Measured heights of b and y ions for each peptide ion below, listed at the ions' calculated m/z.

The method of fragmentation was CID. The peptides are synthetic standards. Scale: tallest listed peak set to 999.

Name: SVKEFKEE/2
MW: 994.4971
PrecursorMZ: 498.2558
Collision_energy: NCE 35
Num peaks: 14
148.060 20 y1
187.108 60 b2
277.103 30 y2
315.203 20 b3
405.198 999 y3
424.729 190 b7^2
444.245 120 b4
454.740 60 y7^2
552.266 170 y4
591.314 70 b5
681.309 260 y5
719.409 100 b6
809.404 280 y6
848.451 40 b7

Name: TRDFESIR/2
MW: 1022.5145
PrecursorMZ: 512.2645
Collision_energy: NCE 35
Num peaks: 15
175.119 410 y1
258.156 220 b2
288.203 70 y2
368.667 20 b6^2
373.183 589 b3
375.235 999 y3
425.209 20 b7^2
461.741 120 y7^2
504.278 879 y4
520.251 70 b4
649.294 809 b5
651.346 839 y5
736.326 390 b6
766.373 919 y6
849.410 519 b7

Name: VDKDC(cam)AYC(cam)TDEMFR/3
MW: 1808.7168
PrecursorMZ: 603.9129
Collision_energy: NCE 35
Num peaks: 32
175.119 20 y1
215.103 40 b2
227.118 20 y3^2
322.187 110 y2
343.198 30 b3
345.150 30 b6^2
399.676 110 y6^2
426.681 200 b7^2
453.228 200 y3
458.225 50 b4
479.691 440 y7^2
506.697 220 b8^2
557.221 110 b9^2
561.223 390 y8^2
582.270 370 y4
596.742 40 y9^2
614.734 60 b10^2
618.255 70 b5
676.757 50 y10^2
679.255 90 b11^2
689.292 300 b6
697.297 380 y5
734.271 60 y11^2
744.776 60 b12^2
798.345 999 y6
818.310 50 b13^2
852.356 280 b7
855.831 270 y13^2
958.376 370 y7
1012.386 70 b8
1113.434 10 b9
1121.439 40 y8

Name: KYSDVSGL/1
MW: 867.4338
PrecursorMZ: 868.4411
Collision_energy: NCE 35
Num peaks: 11
276.155 20 y3
292.166 60 b2
375.224 40 y4
379.198 130 b3
490.251 30 y5
494.225 430 b4
577.283 100 y6
593.293 999 b5
680.325 480 b6
737.346 340 b7
740.346 220 y7

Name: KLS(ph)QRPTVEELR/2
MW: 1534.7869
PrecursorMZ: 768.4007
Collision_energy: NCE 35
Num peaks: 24
242.186 20 b2
288.203 300 y2
395.702 20 b6^2
409.185 30 b3
417.246 90 y3
422.232 20 y7^2
537.243 20 b4
546.288 60 y4
564.312 240 y9^2
624.803 10 b10^2
645.357 120 y5
647.811 150 y10^2
681.345 120 b11^2
693.344 150 b5
704.353 999 y11^2
746.404 130 y6
843.457 230 y7
990.513 40 b8
999.558 50 y8
1119.556 50 b9
1127.617 50 y9
1248.598 90 b10
1294.615 20 y10
1361.682 20 b11

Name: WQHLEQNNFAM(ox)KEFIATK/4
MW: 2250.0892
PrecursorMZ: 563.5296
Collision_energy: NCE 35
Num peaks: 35
248.160 95 y2
319.198 190 y3
347.669 238 b5^2
401.214 95 y10^3
411.698 143 b6^2
418.747 95 y7^2
432.282 238 y4
452.204 190 b3
468.720 95 b7^2
477.243 143 y12^3
492.265 285 y8^2
515.242 95 b12^3
519.929 238 y13^3
525.741 380 b8^2
527.784 999 y9^2
579.350 238 y5
599.275 190 b9^2
600.638 143 y15^3
601.318 999 y10^2
634.794 48 b10^2
646.324 238 y16^3
658.339 666 y11^2
689.011 571 y17^3
694.331 143 b5
702.335 714 b17^3
708.393 523 y6
715.361 523 y12^2
772.359 143 b12^2
779.390 666 y13^2
822.389 48 b6
836.488 143 y7
843.911 190 y14^2
900.453 48 y15^2
910.415 95 b14^2
1033.012 48 y17^2

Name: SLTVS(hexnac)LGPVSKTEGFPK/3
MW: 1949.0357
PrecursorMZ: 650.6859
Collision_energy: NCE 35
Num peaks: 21
201.123 70 b2
244.166 10 y2
302.171 40 b3
401.239 30 b4
447.240 40 y8^2
448.255 20 y4
545.301 140 y10^2
573.811 190 y11^2
577.298 739 y5
630.353 140 y12^2
636.856 20 b11^2
751.901 10 b13^2
775.409 270 y13^2
780.412 20 b14^2
804.435 30 b6
824.943 140 y14^2
853.946 10 b15^2
861.456 20 b7
875.467 999 y15^2
893.473 10 y8
902.472 10 b16^2

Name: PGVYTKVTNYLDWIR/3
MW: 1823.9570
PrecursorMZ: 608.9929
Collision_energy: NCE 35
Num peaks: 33
254.150 120 b3
288.203 30 y2
351.700 10 y5^2
373.216 30 b7^2
417.213 80 b4
423.740 30 b8^2
433.232 20 y6^2
474.282 340 y3
480.761 30 b9^2
490.253 20 y7^2
518.261 70 b5
540.777 20 y8^2
562.293 80 b10^2
589.309 410 y4
590.311 150 y9^2
618.835 40 b11^2
646.356 60 b6
654.359 100 y10^2
676.348 230 b12^2
702.393 470 y5
704.883 210 y11^2
745.424 30 b7
769.388 40 b13^2
786.414 999 y12^2
835.949 569 y13^2
846.472 40 b8
864.459 939 y14^2
865.457 529 y6
960.515 30 b9
979.500 100 y7
1080.547 150 y8
1123.578 20 b10
1179.616 60 y9

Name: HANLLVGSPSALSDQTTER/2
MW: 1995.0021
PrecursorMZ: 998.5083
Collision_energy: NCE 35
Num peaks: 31
323.146 30 b3
405.209 10 y3
436.230 70 b4
506.257 20 y4
549.314 220 b5
634.315 190 y5
648.383 390 b6
705.404 80 b7
749.342 40 y6
792.436 270 b8
836.374 130 y7
837.439 30 y16^2
889.489 10 b9
894.460 20 y17^2
949.458 80 y8
976.521 40 b10
1020.496 40 y9
1047.558 40 b11
1107.528 30 y10
1160.642 90 b12
1204.580 689 y11
1247.674 20 b13
1291.612 230 y12
1348.634 999 y13
1362.701 130 b14
1447.702 440 y14
1490.760 20 b15
1560.786 160 y15
1673.870 70 y16
1787.913 130 y17
1821.898 20 b18

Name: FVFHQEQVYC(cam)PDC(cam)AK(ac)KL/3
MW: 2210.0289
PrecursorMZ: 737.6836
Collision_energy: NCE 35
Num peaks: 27
260.197 110 y2
430.302 30 y3
437.229 150 y7^2
458.719 20 b7^2
501.340 20 y4
508.253 90 b8^2
517.244 120 y8^2
531.271 10 b4
589.785 200 b9^2
598.776 120 y9^2
648.310 20 y10^2
661.370 100 y5
669.800 480 b10^2
775.840 10 b12^2
776.397 30 y6
855.856 20 b13^2
873.450 470 y7
891.374 60 b14^2
916.431 40 b7
976.427 999 b15^2
982.953 30 y15^2
1015.500 140 b8
1033.480 170 y8
1040.474 130 b16^2
1178.563 100 b9
1196.544 40 y9
1338.594 60 b10